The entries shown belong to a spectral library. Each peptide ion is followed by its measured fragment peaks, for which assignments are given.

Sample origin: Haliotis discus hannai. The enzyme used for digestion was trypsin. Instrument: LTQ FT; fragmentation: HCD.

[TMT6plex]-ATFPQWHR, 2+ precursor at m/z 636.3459
230.170 | 100 "whole tag"
175.119 | 91 "y1"
549.323 | 75 "b3"
1114.559 | 64
774.434 | 59 "b5"
1113.557 | 51
402.255 | 50 "b2"
301.207 | 45 "b1"
1116.569 | 35
159.092 | 33 "imm(W)"
723.367 | 30 "y5"
295.151 | 28 "y2-NH3"
226.118 | 28 "internal PQ"
521.328 | 26 "a3"
273.212 | 26 "a1"
252.145 | 23
324.145 | 23 "internal WH"
932.518 | 22 "a6"
746.440 | 21 "a5"
971.485 | 19 "y7"
706.341 | 19 "y5-NH3"
158.092 | 17 "y1-NH3"
572.396 | 16
960.513 | 15 "b6"
312.177 | 15 "y2"
1042.521 | 14
412.197 | 14 "internal PQW"
481.230 | 14 "y3-NH3"
376.276 | 13
870.437 | 12 "y6"
374.260 | 12 "a2"
188.159 | 12
358.228 | 11
248.181 | 11
531.313 | 10 "b3-H2O"
278.125 | 9
505.298 | 9
663.403 | 9
627.834 | 9 "parent-NH3 2+"
663.335 | 9
155.093 | 8
498.257 | 8 "y3"
549.258 | 8 "internal PQWH"
1096.530 | 7
296.151 | 7 "internal WH-CO"
646.375 | 7 "b4"
521.262 | 6
606.329 | 6
157.108 | 6 "y1-H2O"
186.153 | 6
156.077 | 5
303.177 | 5
120.081 | 5 "imm(F)"
277.140 | 5
176.160 | 5
438.224 | 5
138.066 | 5
234.135 | 5
1070.535 | 4
1099.543 | 4
548.320 | 4
143.081 | 4
365.238 | 4
384.244 | 4 "b2-H2O"
566.282 | 4
272.124 | 4
301.837 | 4
916.525 | 4
229.166 | 4
173.149 | 4
477.300 | 4
942.457 | 4
301.850 | 4
216.977 | 4
175.125 | 4
940.449 | 4
384.203 | 4
198.124 | 3 "internal PQ-CO"
853.411 | 3 "y6-NH3"
216.988 | 3
132.081 | 3
216.994 | 3
359.213 | 3
294.168 | 3 "y2-H2O"
774.384 | 3
1069.529 | 3
774.349 | 3
216.982 | 3
464.204 | 3
480.200 | 3
166.061 | 3
243.145 | 3
307.119 | 3
373.187 | 3 "internal FPQ"
136.076 | 3
473.327 | 3
156.123 | 3
180.088 | 3
159.133 | 3
773.433 | 3
Match confidence: almost certain, 99%

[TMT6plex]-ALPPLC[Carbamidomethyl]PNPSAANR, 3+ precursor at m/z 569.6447
414.291 | 100 "b2"
615.319 | 38 "y6"
230.170 | 37 "whole tag"
826.415 | 29 "y8"
301.207 | 28 "b1"
572.321 | 24
376.275 | 22
629.342 | 22
133.043 | 19 "imm(C(cam))"
256.175 | 18
175.119 | 18 "y1"
721.480 | 16 "b5"
212.103 | 15 "internal PN"
248.181 | 11
671.887 | 10
511.344 | 10 "b3"
386.296 | 10 "a2"
693.485 | 10 "a5"
207.087 | 9
167.081 | 9 "internal PS-H2O"
331.217 | 9
518.268 | 8 "y5"
273.212 | 8 "a1"
742.906 | 7
431.236 | 6 "y4"
473.328 | 6
440.232 | 5
120.081 | 5
136.076 | 5
216.998 | 5
184.108 | 5 "internal PN-CO"
729.363 | 5 "y7"
598.292 | 5 "y6-NH3"
680.429 | 5
468.227 | 5 "internal PPLC[Carbamidomethyl]"
365.238 | 4
183.149 | 4 "internal LP-CO"
740.331 | 4
377.219 | 4
685.884 | 4
303.222 | 4
308.196 | 4 "internal LPP"
224.114 | 4
416.234 | 4
158.092 | 4 "y1-NH3"
413.288 | 4
308.164 | 4 "y6 2+"
272.135 | 4 "y2-NH3"
360.199 | 4 "y3"
809.390 | 3 "y8-NH3"
348.158 | 3
211.144 | 3 "internal LP"
482.255 | 3
712.336 | 3 "y7-NH3"
195.076 | 3
345.197 | 3
287.191 | 3
327.166 | 3 "internal PSAA"
238.118 | 3 "internal PSA-H2O"
188.159 | 3
430.286 | 3
176.160 | 3
561.327 | 3
526.288 | 3
304.702 | 3
1257.679 | 3
256.129 | 3 "internal PSA"
881.510 | 3 "b6"
595.340 | 2
433.297 | 2
467.354 | 2
441.209 | 2 "internal PSAAN"
597.310 | 2 "y6-H2O"
541.354 | 2
536.329 | 2
329.238 | 2
185.092 | 2 "internal PS"
853.513 | 2 "a6"
728.908 | 2
255.109 | 2
167.092 | 2
173.149 | 2
555.288 | 2
349.232 | 2
830.424 | 2
372.133 | 2 "internal C[Carbamidomethyl]PN"
289.161 | 2 "y2"
986.445 | 2 "y9"
235.082 | 2
720.396 | 2
326.145 | 2
217.133 | 2
513.359 | 2
190.061 | 2
229.166 | 2
343.254 | 2
274.187 | 2
230.113 | 2 "internal SAA"
265.082 | 2
157.097 | 2 "internal PS-CO"
Match confidence: almost certain, 99%

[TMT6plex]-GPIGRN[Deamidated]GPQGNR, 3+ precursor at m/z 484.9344
628.315 | 100 "y6"
413.242 | 63 "b6 2+"
364.734 | 56
377.250 | 50
287.191 | 21 "b1"
497.328 | 20 "b3"
355.728 | 19 "b5 2+"
175.119 | 18 "y1"
611.288 | 15 "y6-NH3"
697.336 | 14
469.333 | 14 "a3"
217.006 | 13
554.349 | 11 "b4"
230.170 | 11 "whole tag"
670.361 | 10
573.344 | 9
668.352 | 8
441.753 | 7 "b7 2+"
654.294 | 7
571.376 | 7
346.183 | 7 "y3"
571.297 | 7 "y5"
743.343 | 7 "y7"
598.377 | 7
197.103 | 6
571.337 | 6
158.092 | 5 "y1-NH3"
610.305 | 5
183.149 | 5
384.243 | 5 "b2"
457.215 | 5 "y4-NH3"
155.081 | 5 "internal GP"
216.996 | 5
255.108 | 5
178.628 | 4
286.150 | 4 "y5 2+"
312.130 | 4
596.370 | 4
341.731 | 4
329.156 | 4 "y3-NH3"
226.118 | 4 "internal PQ"
693.423 | 4 "b5-NH3"
649.839 | 4
172.108 | 4
474.241 | 4 "y4"
272.135 | 4 "y2-NH3"
939.437 | 4 "y9-NH3"
283.139 | 4 "internal GPQ"
649.339 | 4
725.330 | 3
140.082 | 3
648.333 | 3
235.170 | 3
554.309 | 3 "b9 2+"
499.295 | 3
301.848 | 3
412.739 | 3
667.349 | 3
259.196 | 3 "a1"
640.333 | 3
498.791 | 3
865.471 | 2 "b7-NH3"
728.460 | 2
427.755 | 2
539.293 | 2 "internal PIGRN[Deamidated]"
340.160 | 2 "internal GPQG"
554.267 | 2 "y5-NH3"
392.156 | 2
490.279 | 2 "b8 2+"
596.316 | 2 "internal PIGRN[Deamidated]G"
583.321 | 2 "b10 2+ isotope"
576.251 | 2
413.220 | 2
708.301 | 2
680.310 | 2
595.366 | 2
726.320 | 2 "y7-NH3"
640.825 | 2
808.446 | 2 "b6-NH3"
152.081 | 2
265.129 | 2
380.157 | 2
555.381 | 2
479.258 | 2 "parent-NH3 3+"
364.231 | 2
229.129 | 2
647.833 | 2
469.311 | 2
442.275 | 2
376.748 | 2
397.181 | 2 "internal PQGN"
216.979 | 1
186.153 | 1
215.114 | 1
157.108 | 1 "y1-H2O"
593.278 | 1
540.310 | 1
582.819 | 1 "b10 2+"
653.335 | 1
454.204 | 1
Match confidence: almost certain, 99%

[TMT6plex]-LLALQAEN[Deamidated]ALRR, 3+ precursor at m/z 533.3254
527.375 | 100 "b3"
258.174 | 100 "y4 2+"
175.119 | 48 "y1"
456.338 | 47 "b2"
640.459 | 44 "b4"
343.254 | 29 "b1"
315.687 | 28 "y5 2+"
230.170 | 26 "whole tag"
768.517 | 19 "b5"
515.341 | 17 "y4"
359.240 | 17
498.314 | 16 "y4-NH3"
216.828 | 14
630.367 | 14 "y5"
613.340 | 11 "y5-NH3"
427.277 | 11 "y3-NH3"
315.259 | 11 "a1"
157.134 | 9 "internal LA-CO"
314.193 | 8 "y2-NH3"
839.554 | 8 "b6"
307.174 | 8 "y5-NH3 2+"
1083.622 | 8 "b8"
612.357 | 7
185.128 | 7 "internal LA"
474.266 | 7
657.485 | 7
376.275 | 7
456.256 | 7 "internal N[Deamidated]ALR"
455.308 | 7
833.364 | 6
499.380 | 6 "a3"
742.382 | 6 "y6-NH3"
526.369 | 5
539.339 | 5
721.927 | 5
428.343 | 5 "a2"
249.661 | 5 "y4-NH3 2+"
341.230 | 5 "internal ALR"
242.150 | 5 "internal LQ"
968.596 | 4 "b7"
813.421 | 4 "y7-NH3"
612.463 | 4 "a4"
570.335 | 4
271.164 | 4
720.919 | 4
158.092 | 4 "y1-NH3"
159.076 | 4
473.255 | 4
292.685 | 4
345.196 | 3
812.436 | 3 "y7-H2O"
699.377 | 3
770.414 | 3
740.522 | 3 "a5"
444.304 | 3 "y3"
331.219 | 3 "y2"
253.166 | 3
313.187 | 3 "internal ALQ"
136.076 | 3
652.423 | 3
301.839 | 3
585.299 | 3
473.320 | 2
924.454 | 2
941.483 | 2 "y8-NH3"
188.159 | 2
656.336 | 2
222.655 | 2 "y3 2+"
446.245 | 2
384.272 | 2
571.817 | 2 "y10 2+"
298.212 | 2 "internal LAL"
216.819 | 2
297.167 | 2
157.108 | 2 "y1-H2O"
183.076 | 2
363.192 | 2
724.371 | 2
986.610 | 2
229.167 | 2
173.092 | 2
712.427 | 2 "b11 2+"
762.372 | 2
313.234 | 2
188.139 | 2
628.361 | 2 "y11 2+"
288.202 | 2
358.255 | 2
298.103 | 2
410.251 | 2
830.447 | 2 "y7"
455.333 | 2
341.255 | 2
272.172 | 2
588.348 | 2
639.455 | 2
380.208 | 2 "y6 2+"
227.175 | 2
428.261 | 2
417.140 | 2
Match confidence: almost certain, 99%

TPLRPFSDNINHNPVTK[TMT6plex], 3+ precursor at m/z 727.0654
673.444 | 100 "y4"
230.170 | 61 "whole tag"
670.371 | 46
477.323 | 42 "y2"
695.393 | 40 "b6-NH3"
376.275 | 33 "y1"
175.119 | 28
1255.642 | 21 "b11"
391.193 | 20
699.398 | 20
252.109 | 18
583.340 | 18
787.486 | 17 "y5"
914.473 | 16 "b8"
1028.516 | 15 "b9"
709.383 | 14
287.191 | 11
1064.639 | 11
642.377 | 11
248.181 | 11
576.391 | 11 "y3"
512.303 | 10
468.293 | 9 "b4"
1297.689 | 8
1296.693 | 8
1113.604 | 8 "a10"
1010.508 | 8 "b9-H2O"
562.319 | 8
555.346 | 7
343.254 | 7
207.088 | 7
1299.711 | 7
458.280 | 7
1141.601 | 6 "b10"
155.081 | 6
171.076 | 6
235.083 | 6
1294.674 | 6
640.861 | 6
514.761 | 6 "b9 2+"
697.900 | 5
532.823 | 5
1234.665 | 5
1211.618 | 5
836.396 | 5
1227.648 | 5 "a11"
747.352 | 5
1009.507 | 5
870.447 | 5
719.403 | 5
830.428 | 5
455.281 | 5
672.440 | 5
224.114 | 5
169.133 | 5
718.909 | 5
772.403 | 5
332.098 | 5
120.081 | 5 "imm(F)"
694.891 | 5
1280.717 | 4
745.363 | 4 "b13-NH3 2+"
829.426 | 4
554.280 | 4
286.103 | 4
176.160 | 4
674.845 | 4
663.344 | 4
315.259 | 4
643.316 | 4
645.423 | 4
754.377 | 4 "b13 2+ isotope"
984.489 | 4
544.292 | 4
689.328 | 4
657.375 | 4
798.456 | 4
652.363 | 4
427.286 | 4
753.874 | 4 "b13 2+"
588.282 | 4
622.397 | 3
1231.649 | 3
643.434 | 3
949.483 | 3
349.125 | 3
504.333 | 3
1107.559 | 3
188.159 | 3
629.380 | 3
304.683 | 3
644.420 | 3
226.118 | 3
1158.626 | 3
158.092 | 3
1071.535 | 3
696.857 | 3 "b12 2+"
374.224 | 3
599.370 | 3
674.347 | 3
Match confidence: almost certain, 99%